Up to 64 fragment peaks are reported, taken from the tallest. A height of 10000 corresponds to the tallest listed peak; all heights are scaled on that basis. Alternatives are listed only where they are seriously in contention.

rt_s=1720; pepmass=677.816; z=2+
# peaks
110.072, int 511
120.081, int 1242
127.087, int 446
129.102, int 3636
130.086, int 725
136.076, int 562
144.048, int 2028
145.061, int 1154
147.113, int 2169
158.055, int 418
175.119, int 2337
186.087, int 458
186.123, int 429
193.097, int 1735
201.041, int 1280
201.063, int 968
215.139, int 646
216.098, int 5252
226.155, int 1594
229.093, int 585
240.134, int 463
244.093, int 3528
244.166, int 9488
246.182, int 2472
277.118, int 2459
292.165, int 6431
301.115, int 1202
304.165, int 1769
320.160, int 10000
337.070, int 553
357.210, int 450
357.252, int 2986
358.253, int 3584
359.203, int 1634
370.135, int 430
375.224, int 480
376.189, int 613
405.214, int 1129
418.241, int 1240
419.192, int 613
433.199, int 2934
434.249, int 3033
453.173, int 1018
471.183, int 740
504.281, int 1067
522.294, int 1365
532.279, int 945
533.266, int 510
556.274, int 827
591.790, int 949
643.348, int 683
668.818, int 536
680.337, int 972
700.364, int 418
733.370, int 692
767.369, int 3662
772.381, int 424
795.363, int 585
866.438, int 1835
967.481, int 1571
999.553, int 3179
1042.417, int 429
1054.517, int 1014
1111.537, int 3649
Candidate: D(+57.02)AGSTVSFDKDR
Posterior probability: 0.45
Other candidates: (+57.02)-DAGSTVSFDKDR (0.40)
The fragments leave the site open.
Taxon: Tenebrio molitor
Measured neutral mass: 1353.617 Da
Fragment matches, taking the likeliest candidate:
120.08	Imm-F
145.06	a1
175.12	y1
216.10	a2
244.09	b2
301.12	b3
370.14	b4-H2O
418.24	y3
471.18	b5-H2O
533.27	y4
556.27	y10 2+
591.79	y11 2+
680.34	y5
767.37	y6
866.44	y7
967.48	y8
1054.52	y9
1111.54	y10

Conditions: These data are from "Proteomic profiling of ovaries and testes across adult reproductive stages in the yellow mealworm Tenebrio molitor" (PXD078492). The sample derives from Tenebrio molitor. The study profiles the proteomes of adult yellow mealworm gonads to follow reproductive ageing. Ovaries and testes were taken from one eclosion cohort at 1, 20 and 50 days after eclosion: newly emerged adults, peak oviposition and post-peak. Conditions of this sample: material: ovary; time: 1 days post-eclosion. Protease: trypsin. Fragmentation was carried out by HCD, with Q Exactive HF as the instrument.